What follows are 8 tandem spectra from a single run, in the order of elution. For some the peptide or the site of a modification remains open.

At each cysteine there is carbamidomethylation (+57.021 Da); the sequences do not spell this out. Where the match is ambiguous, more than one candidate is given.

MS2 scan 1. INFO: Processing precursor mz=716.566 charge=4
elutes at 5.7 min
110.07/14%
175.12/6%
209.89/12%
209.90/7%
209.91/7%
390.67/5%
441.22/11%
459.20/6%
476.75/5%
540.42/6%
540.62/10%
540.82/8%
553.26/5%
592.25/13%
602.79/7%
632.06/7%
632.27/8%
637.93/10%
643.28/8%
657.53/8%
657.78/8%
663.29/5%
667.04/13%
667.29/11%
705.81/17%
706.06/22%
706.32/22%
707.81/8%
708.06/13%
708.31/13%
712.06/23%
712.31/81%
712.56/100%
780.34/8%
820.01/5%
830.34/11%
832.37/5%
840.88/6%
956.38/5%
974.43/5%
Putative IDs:
1. (carb)-RIHIHHDHDHHSDHEHHSDHER (90%)
Theoretical neutral mass: 2862.2329 Da
Bond coverage: 8 of 21
Source protein: Zinc transporter ZIP6 (SLC39A6, Q13433)
Fragment ions:
  175.12 y_1
  441.22 y_3
  643.28 y_5
  780.34 y_6
  390.67 y_6 2+
  459.20 y_7 2+
  592.25 y_9 2+
  830.34 y_13 2+
  956.38 y_15 2+
  637.93 y_15 3+
  476.75 b_7 2+
  602.79 b_9 2+
  840.88 b_13 2+
  832.37 b_13-NH3 2+
  712.06 p-H2O 4+
  712.31 p-NH3 4+
  110.07 imm. H
  712.56 p-NH3 4+ M+1

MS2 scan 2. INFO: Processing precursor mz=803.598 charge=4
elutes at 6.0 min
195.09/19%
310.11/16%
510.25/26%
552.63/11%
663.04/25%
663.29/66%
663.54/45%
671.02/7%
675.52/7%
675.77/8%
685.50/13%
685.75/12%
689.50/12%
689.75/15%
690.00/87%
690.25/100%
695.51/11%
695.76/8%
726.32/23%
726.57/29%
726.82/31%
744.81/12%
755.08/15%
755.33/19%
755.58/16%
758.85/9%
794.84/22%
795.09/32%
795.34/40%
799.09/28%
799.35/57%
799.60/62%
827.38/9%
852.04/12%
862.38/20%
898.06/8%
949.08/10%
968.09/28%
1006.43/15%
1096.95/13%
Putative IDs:
1. GHDGPGHGGGGHRGHDGGHSHGGDMSNRPVCR (60%)
2. none of these (40%)
Fragment ions:
  510.25 y_8 2+
  862.38 y_16 2+
  852.04 y_25 3+
  949.08 y_28 3+
  968.09 y_29 3+
  726.32 y_29 4+
  1006.43 y_30 3+
  755.08 y_30 4+
  195.09 b_2
  310.11 b_3
  744.81 b_16 2+
  1096.95 b_24 2+
  799.09 p-H2O 4+
  799.35 p-NH3 4+
  726.57 y_29 4+ M+1
  726.82 y_29 4+ M+2
  755.33 y_30 4+ M+1
  755.58 y_30 4+ M+2
  799.60 p-NH3 4+ M+1

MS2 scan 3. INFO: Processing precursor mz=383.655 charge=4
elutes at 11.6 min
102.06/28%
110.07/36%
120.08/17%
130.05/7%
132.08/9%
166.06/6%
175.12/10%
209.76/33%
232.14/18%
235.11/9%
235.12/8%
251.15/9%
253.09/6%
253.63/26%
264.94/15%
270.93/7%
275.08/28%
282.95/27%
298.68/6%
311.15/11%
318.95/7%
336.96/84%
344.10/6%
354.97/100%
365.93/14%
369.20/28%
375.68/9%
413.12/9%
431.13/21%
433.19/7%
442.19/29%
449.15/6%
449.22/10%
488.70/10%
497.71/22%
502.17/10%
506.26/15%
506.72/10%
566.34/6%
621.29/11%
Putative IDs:
1. NCSSAEDFDHHGR (99%)
Theoretical neutral mass: 1530.5906 Da
Bond coverage: 9 of 12
Source protein: Protein SLX4IP (SLX4IP, Q5VYV7)
Fragment ions:
  175.12 y_1
  232.14 y_2
  369.20 y_3
  506.26 y_4
  253.63 y_4 2+
  621.29 y_5
  311.15 y_5 2+
  442.19 y_7 2+
  506.72 y_8 2+
  275.08 b_2
  449.15 b_4
  375.68 y_6-H2O 2+
  433.19 y_7-H2O 2+
  497.71 y_8-H2O 2+
  344.10 b_3-H2O
  431.13 b_4-H2O
  502.17 b_5-H2O
  253.09 int(DH)
  102.06 imm. E
  110.07 imm. H
  120.08 imm. F

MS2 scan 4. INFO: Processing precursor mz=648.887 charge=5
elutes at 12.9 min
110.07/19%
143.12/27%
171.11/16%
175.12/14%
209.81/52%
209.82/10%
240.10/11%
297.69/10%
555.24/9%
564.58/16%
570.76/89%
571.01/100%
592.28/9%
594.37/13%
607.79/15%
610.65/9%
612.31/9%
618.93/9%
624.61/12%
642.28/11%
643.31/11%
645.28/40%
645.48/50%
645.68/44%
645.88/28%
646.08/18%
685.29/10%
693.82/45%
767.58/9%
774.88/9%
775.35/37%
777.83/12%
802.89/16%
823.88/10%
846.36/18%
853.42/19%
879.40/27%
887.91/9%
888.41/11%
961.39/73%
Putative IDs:
1. EGSRPMMGDHRDGQHYGDDRHGHGGPPER (90%)
Theoretical neutral mass: 3239.3871 Da
Bond coverage: 9 of 28
Source protein: Scaffold attachment factor B2 (SAFB2, Q14151)
Fragment ions:
  175.12 y_1
  612.31 y_6
  607.79 y_11 2+
  693.82 y_13 2+
  775.35 y_14 2+
  624.61 y_17 3+
  846.36 b_8
  961.39 b_9
  685.29 b_12 2+
  777.83 b_14 2+
  564.58 b_15 3+
  618.93 b_16 3+
  645.28 p-H2O 5+
  645.48 p-NH3 5+
  110.07 imm. H
  645.68 p-NH3 5+ M+1
  645.88 p-NH3 5+ M+2
  646.08 p-NH3 5+ M+3

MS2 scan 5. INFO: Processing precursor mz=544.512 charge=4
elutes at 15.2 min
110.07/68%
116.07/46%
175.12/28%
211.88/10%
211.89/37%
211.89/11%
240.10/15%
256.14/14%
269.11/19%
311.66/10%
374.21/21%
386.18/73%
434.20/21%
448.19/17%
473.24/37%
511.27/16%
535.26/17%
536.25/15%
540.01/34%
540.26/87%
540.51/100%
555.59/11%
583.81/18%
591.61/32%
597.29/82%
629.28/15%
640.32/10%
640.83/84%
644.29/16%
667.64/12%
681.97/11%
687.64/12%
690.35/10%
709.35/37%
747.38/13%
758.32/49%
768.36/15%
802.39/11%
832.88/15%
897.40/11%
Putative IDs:
1. GGRDWGEHNQRLEEHQAR (99%)
Theoretical neutral mass: 2174.0114 Da
Bond coverage: 10 of 17
Source protein: Scaffold attachment factor B2 (SAFB2, Q14151)
Fragment ions:
  175.12 y_1
  374.21 y_3
  511.27 y_4
  256.14 y_4 2+
  640.32 y_5
  583.81 y_9 2+
  640.83 y_10 2+
  709.35 y_11 2+
  473.24 y_11 3+
  802.39 y_13 2+
  535.26 y_13 3+
  597.29 y_14 3+
  386.18 b_4
  629.28 b_6
  758.32 b_7
  448.19 b_8 2+
  768.36 b_13 2+
  832.88 b_14 2+
  555.59 b_14 3+
  667.64 b_17 3+
  311.66 y_5-H2O 2+
  540.01 p-H2O 4+
  540.26 p-NH3 4+
  110.07 imm. H
  540.51 p-NH3 4+ M+1

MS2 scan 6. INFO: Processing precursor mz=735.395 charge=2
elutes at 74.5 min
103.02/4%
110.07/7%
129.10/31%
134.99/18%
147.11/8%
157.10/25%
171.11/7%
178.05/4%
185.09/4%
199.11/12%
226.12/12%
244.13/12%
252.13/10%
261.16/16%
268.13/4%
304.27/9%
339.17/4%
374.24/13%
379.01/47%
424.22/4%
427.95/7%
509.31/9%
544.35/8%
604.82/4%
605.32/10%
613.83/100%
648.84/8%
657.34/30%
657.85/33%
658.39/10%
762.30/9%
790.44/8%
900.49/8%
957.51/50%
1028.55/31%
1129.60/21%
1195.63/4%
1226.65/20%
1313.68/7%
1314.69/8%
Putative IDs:
1. (carb)-ISPTAGNQNGLLNK (90%)
Theoretical neutral mass: 1468.7634 Da
Bond coverage: 11 of 13
Source protein: Autism susceptibility gene 2 protein (AUTS2, Q8WXX7)
Fragment ions:
  147.11 y_1
  261.16 y_2
  374.24 y_3
  544.35 y_5
  658.39 y_6
  900.49 y_8
  957.51 y_9
  1028.55 y_10
  1129.60 y_11
  1226.65 y_12
  613.83 y_12 2+
  1313.68 y_13
  657.34 y_13 2+
  157.10 b_1
  244.13 b_2
  604.82 y_12-H2O 2+
  605.32 y_12-NH3 2+
  226.12 b_2-H2O
  424.22 b_4-H2O
  129.10 a_1
  171.11 int(GL)
  185.09 int(SP)
  199.11 int(PT)
  657.85 y_13 2+ M+1
  1314.69 y_13 M+1

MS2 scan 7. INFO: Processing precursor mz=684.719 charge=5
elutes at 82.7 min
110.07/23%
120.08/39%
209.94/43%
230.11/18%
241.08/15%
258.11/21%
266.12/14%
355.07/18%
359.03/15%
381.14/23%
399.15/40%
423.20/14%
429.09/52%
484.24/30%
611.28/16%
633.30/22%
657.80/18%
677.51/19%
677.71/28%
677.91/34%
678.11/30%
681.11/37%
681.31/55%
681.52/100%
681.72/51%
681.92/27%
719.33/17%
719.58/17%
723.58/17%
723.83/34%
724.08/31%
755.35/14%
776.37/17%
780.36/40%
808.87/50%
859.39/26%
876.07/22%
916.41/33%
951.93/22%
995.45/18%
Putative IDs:
1. QETGIAGHPTYQFSANTGPAHYMTEGHLTM(ox)R (70%)
2. QETGIAGHPTYQFSANTGPAHYM(ox)TEGHLTMR (20%)
Source protein: Dual specificity tyrosine-phosphorylation-regulated kinase 1A (DYRK1A, Q13627)
Fragment ions under the best match:
  423.20 y_3
  780.36 y_13 2+
  808.87 y_14 2+
  916.41 y_16 2+
  611.28 y_16 3+
  951.93 y_17 2+
  995.45 y_18 2+
  876.07 y_23 3+
  258.11 b_2
  241.08 b_2-NH3
  399.15 b_4-NH3
  776.37 b_8-H2O
  633.30 b_12-H2O 2+
  230.11 a_2
  681.11 p-H2O 5+
  681.31 p-NH3 5+
  266.12 int(AGH)
  110.07 imm. H
  120.08 imm. F
  681.52 p-NH3 5+ M+1
  681.72 p-NH3 5+ M+2
  681.92 p-NH3 5+ M+3

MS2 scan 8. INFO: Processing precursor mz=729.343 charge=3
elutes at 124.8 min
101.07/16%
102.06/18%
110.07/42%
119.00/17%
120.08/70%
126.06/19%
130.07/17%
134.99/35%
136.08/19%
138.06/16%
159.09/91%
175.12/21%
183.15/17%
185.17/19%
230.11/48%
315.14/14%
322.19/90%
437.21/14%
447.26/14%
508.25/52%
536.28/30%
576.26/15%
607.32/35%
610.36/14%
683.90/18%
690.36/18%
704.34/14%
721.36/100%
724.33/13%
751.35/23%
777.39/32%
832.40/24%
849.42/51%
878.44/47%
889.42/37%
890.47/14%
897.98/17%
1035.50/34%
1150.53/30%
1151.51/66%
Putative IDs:
1. IGFRN(deam)DANFDWQNVADFR (85%)
2. IGFRNDAN(deam)FDWQNVADFR (15%)
Theoretical neutral mass: 2184.9977 Da
Bond coverage: 11 of 17
Source protein: Myb/SANT-like DNA-binding domain-containing protein 4 (MSANTD4, Q8NCY6)
Fragment ions under the best match:
  175.12 y_1
  322.19 y_2
  437.21 y_3
  508.25 y_4
  607.32 y_5
  721.36 y_6
  849.42 y_7
  1035.50 y_8
  1150.53 y_9
  704.34 b_6
  889.42 b_8
  1151.51 b_10
  576.26 b_10 2+
  832.40 y_7-NH3
  315.14 int(WQ)
  101.07 imm. Q
  120.08 imm. F
  159.09 imm. W

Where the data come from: The material is from Homo sapiens. Sample details: strain: U2OS; material: cells; extract: SUMO-modified peptides enriched; method: Q Exactive HF, unfractionated; fraction: unfractionated. Protease used: trypsin. Fragmentation used: HCD.